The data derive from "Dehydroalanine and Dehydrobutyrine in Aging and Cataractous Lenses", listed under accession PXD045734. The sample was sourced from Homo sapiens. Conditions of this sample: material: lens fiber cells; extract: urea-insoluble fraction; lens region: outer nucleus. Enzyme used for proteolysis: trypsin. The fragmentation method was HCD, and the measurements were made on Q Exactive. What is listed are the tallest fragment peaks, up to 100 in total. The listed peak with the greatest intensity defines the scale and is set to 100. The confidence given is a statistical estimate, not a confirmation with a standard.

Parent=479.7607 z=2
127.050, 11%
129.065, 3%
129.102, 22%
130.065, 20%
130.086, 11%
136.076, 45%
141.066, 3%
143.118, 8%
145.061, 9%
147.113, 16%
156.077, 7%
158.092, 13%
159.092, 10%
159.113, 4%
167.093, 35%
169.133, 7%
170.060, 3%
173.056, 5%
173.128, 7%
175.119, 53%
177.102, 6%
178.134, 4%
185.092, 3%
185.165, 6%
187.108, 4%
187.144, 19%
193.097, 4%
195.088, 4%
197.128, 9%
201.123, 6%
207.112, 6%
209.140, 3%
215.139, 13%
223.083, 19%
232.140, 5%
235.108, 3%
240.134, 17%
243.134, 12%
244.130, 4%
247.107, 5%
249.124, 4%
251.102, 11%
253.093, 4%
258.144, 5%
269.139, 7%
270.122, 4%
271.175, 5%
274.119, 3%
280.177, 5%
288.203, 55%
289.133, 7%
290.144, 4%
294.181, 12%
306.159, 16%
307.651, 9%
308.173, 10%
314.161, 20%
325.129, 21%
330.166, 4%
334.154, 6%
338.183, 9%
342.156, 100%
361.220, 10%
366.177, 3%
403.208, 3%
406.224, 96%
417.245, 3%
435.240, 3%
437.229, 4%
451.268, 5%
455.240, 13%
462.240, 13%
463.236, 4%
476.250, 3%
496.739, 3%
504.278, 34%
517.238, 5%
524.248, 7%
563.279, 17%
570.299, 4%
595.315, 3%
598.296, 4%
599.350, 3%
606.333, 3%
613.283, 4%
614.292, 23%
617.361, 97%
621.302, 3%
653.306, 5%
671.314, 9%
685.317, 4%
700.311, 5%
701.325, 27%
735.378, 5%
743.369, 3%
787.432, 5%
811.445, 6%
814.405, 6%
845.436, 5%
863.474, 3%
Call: FH(cam)LSEIR (confidence 0.90)
Molecular formula: C43H67N13O12
Calculated mass: 957.5032 Da
Matched intensity: 48%
Backbone bonds with an ion: 6 of 6
From protein: Gamma-crystallin C (CRYGC, P07315)
Location: 116-122
Taxon: Homo sapiens
Precursor neutral mass: 957.507 Da
Assignments: b2 342.156, y5 617.361, y6^2+ 406.224, y2 288.203, y1 175.119, y4 504.278, a2 314.161, y1-NH3 158.092, b3 455.240, internal EI-CO 215.139, internal EI 243.134, internal H(cam)L 308.173, b5 671.314, internal LS-CO 173.128, internal H(cam)LSE 524.248, internal LS 201.123, y6 811.445, b5-H2O 653.306, internal H(cam)L-CO 280.177, y2-NH3 271.175, y4-NH3^2+ 244.130, internal LSE 330.166, b3-H2O 437.229, y5-H2O 599.350, y3 417.245